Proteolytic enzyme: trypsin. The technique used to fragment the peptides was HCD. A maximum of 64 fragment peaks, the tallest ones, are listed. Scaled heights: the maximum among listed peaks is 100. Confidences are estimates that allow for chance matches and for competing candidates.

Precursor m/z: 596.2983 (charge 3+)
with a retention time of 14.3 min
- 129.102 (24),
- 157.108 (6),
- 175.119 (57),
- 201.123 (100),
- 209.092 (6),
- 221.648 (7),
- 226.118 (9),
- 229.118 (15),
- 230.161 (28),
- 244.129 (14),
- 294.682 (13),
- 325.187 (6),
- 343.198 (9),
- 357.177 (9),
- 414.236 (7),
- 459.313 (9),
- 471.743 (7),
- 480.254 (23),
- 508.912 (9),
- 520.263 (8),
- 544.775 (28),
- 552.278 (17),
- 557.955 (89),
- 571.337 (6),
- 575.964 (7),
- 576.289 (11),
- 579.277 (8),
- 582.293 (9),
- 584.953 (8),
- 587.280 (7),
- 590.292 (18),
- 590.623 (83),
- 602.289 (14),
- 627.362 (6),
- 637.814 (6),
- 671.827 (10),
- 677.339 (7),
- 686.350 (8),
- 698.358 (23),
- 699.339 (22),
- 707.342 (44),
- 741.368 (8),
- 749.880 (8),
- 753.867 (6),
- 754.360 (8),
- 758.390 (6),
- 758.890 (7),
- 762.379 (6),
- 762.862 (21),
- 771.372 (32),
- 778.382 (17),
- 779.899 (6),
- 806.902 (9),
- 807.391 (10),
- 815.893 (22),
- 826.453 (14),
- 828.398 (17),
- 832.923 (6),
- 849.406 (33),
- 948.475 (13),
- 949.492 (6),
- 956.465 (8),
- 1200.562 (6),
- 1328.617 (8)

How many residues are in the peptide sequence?
Residues: 14.

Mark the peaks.
201.123 [a2], 557.955 [y13^3+], 590.623 [parent-NH3^3+], 175.119 [y1], 707.342 [y11-NH3^2+], 771.372 [y12-NH3^2+], 544.775 [y8^2+], 230.161 [y3^2+], 480.254 [y7^2+], 699.339 [b6], 590.292 [parent-H2O^3+], 229.118 [b2], 602.289 [y9^2+], 294.682 [y4^2+], 671.827 [y10-NH3^2+], 459.313 [y3], 357.177 [b3], 520.263 [y12^3+], 221.648 [y3-NH3^2+], 471.743 [y7-NH3^2+], 157.108 [y1-H2O]

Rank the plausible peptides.
1. DLQARDEQNEEKRR (0.99)